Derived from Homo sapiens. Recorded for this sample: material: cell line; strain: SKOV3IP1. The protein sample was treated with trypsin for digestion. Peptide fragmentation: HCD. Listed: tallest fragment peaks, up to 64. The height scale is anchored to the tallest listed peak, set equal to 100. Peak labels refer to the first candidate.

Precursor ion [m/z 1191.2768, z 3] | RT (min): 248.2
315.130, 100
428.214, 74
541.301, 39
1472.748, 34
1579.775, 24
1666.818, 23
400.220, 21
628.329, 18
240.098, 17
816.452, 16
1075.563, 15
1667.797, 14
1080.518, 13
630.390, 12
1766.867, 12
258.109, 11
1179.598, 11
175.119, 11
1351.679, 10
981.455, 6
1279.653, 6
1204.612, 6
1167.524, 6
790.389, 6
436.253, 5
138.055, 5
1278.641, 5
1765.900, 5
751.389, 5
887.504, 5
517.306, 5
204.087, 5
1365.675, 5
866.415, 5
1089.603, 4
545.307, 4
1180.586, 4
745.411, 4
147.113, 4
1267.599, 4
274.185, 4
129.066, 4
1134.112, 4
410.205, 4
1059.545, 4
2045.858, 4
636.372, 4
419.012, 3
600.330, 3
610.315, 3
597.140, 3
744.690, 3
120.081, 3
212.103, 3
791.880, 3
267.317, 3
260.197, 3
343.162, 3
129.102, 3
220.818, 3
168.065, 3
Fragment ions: y1 +R = 175.119 | y2 +V = 274.185 | y5 +GSV = 517.306 | y6 +L = 630.390 | y7 +D = 745.411 | y8 +A = 816.452 | y9 +A = 887.504 | y11 +ST = 1075.563 | y12 +E = 1204.612 | y13 +F = 1351.679 | y15 +PM = 1579.775 | y15²⁺ = 790.389 | y16 +S = 1666.818 | y17 +V = 1765.900 | y29²⁺ = 1472.748 | b2 +[Acetyl]-SQ = 258.109 | b3 +G = 315.130 | b4 +I = 428.214 | b5 +L = 541.301 | b6 +S = 628.329 | y8-NH3²⁺ = 400.220 | b2-H2O = 240.098 | b4-H2O = 410.205 | b6-H2O = 610.315 | a6 = 600.330 | int. AG = 129.066 | int. PPAGL = 436.253 | imm F = 120.081
Call: [Acetyl]-SQGILSPPAGLLSDDDVVVSPMFESTAADLGSVVR, 0.90
Mods: acetylation on the N-terminus; Formula: C155H251N39O55S; Intensity explained: 74%; Protein match: Kinesin-like protein KIF20A (KIF20A, O95235); Protein positions: 2-36; Species: Homo sapiens